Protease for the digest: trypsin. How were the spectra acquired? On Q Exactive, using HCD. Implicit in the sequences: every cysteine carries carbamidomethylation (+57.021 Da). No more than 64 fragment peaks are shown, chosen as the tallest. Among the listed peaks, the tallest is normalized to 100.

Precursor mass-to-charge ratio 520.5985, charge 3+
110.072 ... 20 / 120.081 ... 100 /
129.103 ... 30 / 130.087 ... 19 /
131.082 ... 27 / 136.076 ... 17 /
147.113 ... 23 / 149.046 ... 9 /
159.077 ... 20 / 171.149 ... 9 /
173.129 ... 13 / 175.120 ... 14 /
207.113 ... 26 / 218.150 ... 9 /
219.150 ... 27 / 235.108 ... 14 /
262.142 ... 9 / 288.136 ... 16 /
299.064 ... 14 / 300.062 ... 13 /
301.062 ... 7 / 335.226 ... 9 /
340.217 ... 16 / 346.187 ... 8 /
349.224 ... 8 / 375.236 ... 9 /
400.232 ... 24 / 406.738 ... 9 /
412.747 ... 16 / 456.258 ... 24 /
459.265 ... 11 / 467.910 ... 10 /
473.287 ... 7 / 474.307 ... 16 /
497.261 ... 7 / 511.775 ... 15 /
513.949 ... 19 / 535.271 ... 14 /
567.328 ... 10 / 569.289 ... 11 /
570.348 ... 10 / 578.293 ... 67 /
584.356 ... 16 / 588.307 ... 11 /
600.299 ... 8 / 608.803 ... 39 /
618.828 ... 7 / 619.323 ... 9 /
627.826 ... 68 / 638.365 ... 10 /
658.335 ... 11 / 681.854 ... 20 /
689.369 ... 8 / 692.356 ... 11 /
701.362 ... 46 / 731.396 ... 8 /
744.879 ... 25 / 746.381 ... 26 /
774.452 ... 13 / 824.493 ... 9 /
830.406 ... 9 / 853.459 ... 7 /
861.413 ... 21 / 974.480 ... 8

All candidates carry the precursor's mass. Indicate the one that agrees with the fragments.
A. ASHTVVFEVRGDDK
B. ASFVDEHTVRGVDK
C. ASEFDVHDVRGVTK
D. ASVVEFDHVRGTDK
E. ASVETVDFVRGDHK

ASFVDEHTVRGVDK, labeled B.

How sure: 99%
Assignments: 120.081 = immonium F; 627.826 = y(11)++; 578.293 = y(10)++; 701.362 = y(12)++; 129.103 = y(1)-H2O; 131.082 = a(2); 207.113 = SF-CO internal; 744.879 = y(13)++; 456.258 = y(8)++; 147.113 = y(1); 159.077 = b(2); 110.072 = immonium H; 130.087 = y(1)-NH3; 288.136 = b(3)-H2O; 511.775 = y(9)-H2O++; 235.108 = SF internal; 774.452 = y(7); 569.289 = y(10)-H2O++; 692.356 = y(12)-H2O++; 467.910 = y(12)+++; 262.142 = y(2); 619.323 = y(11)-NH3++; 600.299 = b(11)++; 618.828 = y(11)-H2O++